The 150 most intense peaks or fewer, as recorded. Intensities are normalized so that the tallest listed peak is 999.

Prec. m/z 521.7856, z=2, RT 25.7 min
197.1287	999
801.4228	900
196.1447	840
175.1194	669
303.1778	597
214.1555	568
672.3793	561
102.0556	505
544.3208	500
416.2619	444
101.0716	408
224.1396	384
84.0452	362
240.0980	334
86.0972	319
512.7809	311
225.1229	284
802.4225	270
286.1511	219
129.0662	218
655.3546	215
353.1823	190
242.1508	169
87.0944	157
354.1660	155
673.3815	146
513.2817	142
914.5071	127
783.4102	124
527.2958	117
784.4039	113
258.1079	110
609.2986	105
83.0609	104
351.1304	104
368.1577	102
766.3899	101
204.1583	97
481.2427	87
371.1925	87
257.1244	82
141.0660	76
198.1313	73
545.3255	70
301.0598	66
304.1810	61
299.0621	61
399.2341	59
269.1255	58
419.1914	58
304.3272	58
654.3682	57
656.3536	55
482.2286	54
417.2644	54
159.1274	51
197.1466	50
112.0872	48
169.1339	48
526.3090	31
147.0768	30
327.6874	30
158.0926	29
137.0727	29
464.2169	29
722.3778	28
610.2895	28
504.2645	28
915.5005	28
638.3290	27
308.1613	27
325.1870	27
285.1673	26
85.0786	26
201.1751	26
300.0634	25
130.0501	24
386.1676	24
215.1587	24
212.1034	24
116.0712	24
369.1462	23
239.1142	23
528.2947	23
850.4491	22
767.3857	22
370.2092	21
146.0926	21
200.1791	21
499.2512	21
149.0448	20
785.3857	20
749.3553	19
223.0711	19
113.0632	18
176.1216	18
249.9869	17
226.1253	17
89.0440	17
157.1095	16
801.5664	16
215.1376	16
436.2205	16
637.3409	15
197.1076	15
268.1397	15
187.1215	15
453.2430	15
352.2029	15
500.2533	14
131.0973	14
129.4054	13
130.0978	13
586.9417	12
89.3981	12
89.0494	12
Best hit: unassigned

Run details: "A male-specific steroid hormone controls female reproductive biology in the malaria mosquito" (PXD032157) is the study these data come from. organism=Anopheles gambiae str. PEST. Conditions of this sample: material: female atrium (lower reproductive tract); treatment: mated to unlabelled male; time: 24 hours post-mating; extract: pellet (insoluble fraction). Protease for the digest: trypsin. Which instrument and fragmentation? Q Exactive HF and HCD.